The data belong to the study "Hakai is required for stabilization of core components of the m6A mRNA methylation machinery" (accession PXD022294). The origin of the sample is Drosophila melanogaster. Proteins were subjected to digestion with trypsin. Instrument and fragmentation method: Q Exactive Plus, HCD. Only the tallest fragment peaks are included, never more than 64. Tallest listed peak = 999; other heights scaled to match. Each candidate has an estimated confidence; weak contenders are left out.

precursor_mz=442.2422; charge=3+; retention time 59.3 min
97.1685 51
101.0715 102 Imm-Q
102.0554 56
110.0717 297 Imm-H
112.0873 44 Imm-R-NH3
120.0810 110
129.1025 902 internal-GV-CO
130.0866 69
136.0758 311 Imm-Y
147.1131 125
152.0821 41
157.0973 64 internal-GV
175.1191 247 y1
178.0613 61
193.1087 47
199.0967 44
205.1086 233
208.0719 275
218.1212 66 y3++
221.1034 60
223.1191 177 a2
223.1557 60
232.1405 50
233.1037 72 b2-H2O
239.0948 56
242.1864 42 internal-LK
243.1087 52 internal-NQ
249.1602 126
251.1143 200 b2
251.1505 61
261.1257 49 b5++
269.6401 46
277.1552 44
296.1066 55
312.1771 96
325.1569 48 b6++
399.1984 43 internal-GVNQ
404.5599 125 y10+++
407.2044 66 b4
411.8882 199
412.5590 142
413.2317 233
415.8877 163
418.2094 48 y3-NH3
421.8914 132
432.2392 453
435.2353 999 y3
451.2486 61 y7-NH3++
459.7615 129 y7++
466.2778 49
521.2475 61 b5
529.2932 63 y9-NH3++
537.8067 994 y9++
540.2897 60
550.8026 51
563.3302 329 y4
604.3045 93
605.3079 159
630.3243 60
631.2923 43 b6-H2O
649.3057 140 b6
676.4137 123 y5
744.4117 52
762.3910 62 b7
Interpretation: [Delta:H(2)C(2)]-SHGVNQLKPYR
Est. probability: 85%
PTMs: an acetaldehyde adduct on the N-terminus; Mass error: +0.0 ppm; Share of listed intensity explained: 62%; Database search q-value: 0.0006; Precursor neutral mass: 1323.705 Da; Stretches of unproven order: G3-V4, P9-Y10